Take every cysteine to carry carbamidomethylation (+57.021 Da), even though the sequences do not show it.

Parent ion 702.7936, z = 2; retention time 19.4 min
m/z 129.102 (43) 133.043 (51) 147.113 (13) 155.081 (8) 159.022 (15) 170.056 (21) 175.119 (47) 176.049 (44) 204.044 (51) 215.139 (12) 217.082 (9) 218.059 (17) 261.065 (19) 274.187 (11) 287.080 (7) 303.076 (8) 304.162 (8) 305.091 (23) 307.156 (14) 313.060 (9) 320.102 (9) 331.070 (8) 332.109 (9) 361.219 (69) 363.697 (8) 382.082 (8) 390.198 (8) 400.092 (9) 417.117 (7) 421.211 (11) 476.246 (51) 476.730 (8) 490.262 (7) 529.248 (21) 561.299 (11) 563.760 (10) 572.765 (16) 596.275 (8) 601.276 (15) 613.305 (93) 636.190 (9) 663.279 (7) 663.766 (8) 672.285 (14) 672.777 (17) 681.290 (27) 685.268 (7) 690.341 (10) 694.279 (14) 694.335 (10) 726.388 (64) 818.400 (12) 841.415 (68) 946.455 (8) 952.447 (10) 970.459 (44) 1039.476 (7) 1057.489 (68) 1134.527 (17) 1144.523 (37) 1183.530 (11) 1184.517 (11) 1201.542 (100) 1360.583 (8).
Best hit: (carb)-CGSSEDLHDSVR (0.99)
Mods: carbamylation on the N-terminus; Monoisotopic mass: 1403.5736 Da; Share of listed intensity explained: 71%; From protein: Hepatoma-derived growth factor-related protein 2 (HDGFL2, Q7Z4V5)
Fragment ions: 133.043 C(cam) immonium, 175.119 y1, 176.049 a1, 204.044 b1, 217.082 internal-SE, 261.065 b2, 274.187 y2, 320.102 a3, 332.109 internal-SED, 361.219 y3, 363.697 y6²⁺, 417.117 b4-H2O, 421.211 y7²⁺, 476.246 y4, 476.730 y8-H2O²⁺, 529.248 y9²⁺, 563.760 y10-H2O²⁺, 572.765 y10²⁺, 596.275 y5-NH3, 601.276 y11²⁺, 613.305 y5, 694.279 precursor-NH3²⁺, 726.388 y6, 841.415 y7, 952.447 y8-H2O, 970.459 y8, 1039.476 y9-H2O, 1057.489 y9, 1144.523 y10, 1183.530 y11-H2O, 1184.517 y11-NH3, 1201.542 y11

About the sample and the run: The sample was sourced from Homo sapiens. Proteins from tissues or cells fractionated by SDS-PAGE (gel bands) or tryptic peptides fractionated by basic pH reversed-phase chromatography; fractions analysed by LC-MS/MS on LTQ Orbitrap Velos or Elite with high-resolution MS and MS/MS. Recorded for this sample: clinical group: histologically normal; time: fetal; material: testis; extract: basic reversed-phase peptide fractionation; method: basic reversed-phase fractionation, LTQ Orbitrap Elite; fraction: 01. The enzyme used for digestion was trypsin. Frag. method: HCD.